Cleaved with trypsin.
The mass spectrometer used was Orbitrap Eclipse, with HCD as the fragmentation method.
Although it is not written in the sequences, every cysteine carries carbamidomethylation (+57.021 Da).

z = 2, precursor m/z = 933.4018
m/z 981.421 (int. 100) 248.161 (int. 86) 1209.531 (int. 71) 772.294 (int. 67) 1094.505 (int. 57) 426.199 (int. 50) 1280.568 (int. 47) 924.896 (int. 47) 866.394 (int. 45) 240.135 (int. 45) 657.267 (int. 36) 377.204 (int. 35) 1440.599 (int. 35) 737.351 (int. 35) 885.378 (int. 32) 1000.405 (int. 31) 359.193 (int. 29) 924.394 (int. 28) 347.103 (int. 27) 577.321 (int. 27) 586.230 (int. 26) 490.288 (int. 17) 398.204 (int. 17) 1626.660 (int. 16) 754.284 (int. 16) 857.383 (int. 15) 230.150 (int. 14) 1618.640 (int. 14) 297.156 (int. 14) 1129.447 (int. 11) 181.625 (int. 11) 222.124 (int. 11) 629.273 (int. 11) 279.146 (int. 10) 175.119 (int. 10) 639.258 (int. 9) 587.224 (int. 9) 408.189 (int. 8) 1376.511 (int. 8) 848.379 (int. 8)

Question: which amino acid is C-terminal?
K = lysine.

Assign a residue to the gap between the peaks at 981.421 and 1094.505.
The step is 113.084; leucine or isoleucine (L/I) has residue mass 113.084 and matches it.

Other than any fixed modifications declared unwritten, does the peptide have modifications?
Yes. The peptide carries the following: cyclisation to pyroglutamate on the N-terminus.

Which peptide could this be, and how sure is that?
(-17.03)-QKGECADIDECSLETK (0.99)

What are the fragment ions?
{"248.161": "y2", "377.204": "y3", "490.288": "y4", "577.321": "y5", "737.351": "y6", "866.394": "y7", "981.421": "y8", "1094.505": "y9", "1209.531": "y10", "1280.568": "y11", "1440.599": "y12", "1626.660": "y14", "240.135": "b2", "297.156": "b3", "426.199": "b4", "586.230": "b5", "657.267": "b6", "772.294": "b7", "885.378": "b8", "1000.405": "b9", "1129.447": "b10", "1376.511": "b12", "1618.640": "b14", "230.150": "y2-H2O", "359.193": "y3-H2O", "848.379": "y7-H2O", "222.124": "b2-H2O", "279.146": "b3-H2O", "408.189": "b4-H2O", "639.258": "b6-H2O", "754.284": "b7-H2O", "398.204": "a4", "629.273": "a6", "857.383": "a8", "924.394": "precursor-H2O^2", "347.103": "int(GEC)", "924.896": "precursor-H2O^2 isotope"}

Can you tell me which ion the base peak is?
The m/z 981.421 peak is y8, meaning the last 8 residues (DECSLETK), charge 1+.

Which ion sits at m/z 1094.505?
The signal at m/z 1094.505 corresponds to y9, namely the last 9 residues (IDECSLETK), charge 1+.